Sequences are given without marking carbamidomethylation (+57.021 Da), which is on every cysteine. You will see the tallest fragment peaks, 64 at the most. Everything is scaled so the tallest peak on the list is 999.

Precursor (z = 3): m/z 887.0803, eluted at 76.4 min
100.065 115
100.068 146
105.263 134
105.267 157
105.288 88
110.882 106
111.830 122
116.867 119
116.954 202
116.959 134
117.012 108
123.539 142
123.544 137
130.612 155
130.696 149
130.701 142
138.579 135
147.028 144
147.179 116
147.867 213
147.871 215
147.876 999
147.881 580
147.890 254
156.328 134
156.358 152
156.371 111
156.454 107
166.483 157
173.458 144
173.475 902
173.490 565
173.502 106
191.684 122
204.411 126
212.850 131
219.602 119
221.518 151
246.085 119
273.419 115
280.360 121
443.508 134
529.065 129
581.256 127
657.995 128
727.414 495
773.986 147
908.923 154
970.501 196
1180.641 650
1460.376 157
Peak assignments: 727.414 y7 | 970.501 y9 +QD | 1180.641 y11 +PI
Peptide candidates:
#1 TTAWLCQDNACSAPIQDPAALAER	0.60
Neutral mass: 2658.219 Da

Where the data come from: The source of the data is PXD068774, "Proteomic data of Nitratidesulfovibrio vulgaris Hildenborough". Sample organism: Nitratidesulfovibrio vulgaris str. Hildenborough. Recorded for this sample: strain: Hildenborough DSM 644; material: whole cell pellet; treatment: no sulfamethoxazole; dose: 0 µM; medium: hydrogen, acetate, sulfate; time: day 31, late stationary phase; extract: tryptic digest of crude extract. Cleavage enzyme: trypsin. Peptides were fragmented with HCD and the spectra were recorded on Orbitrap Fusion.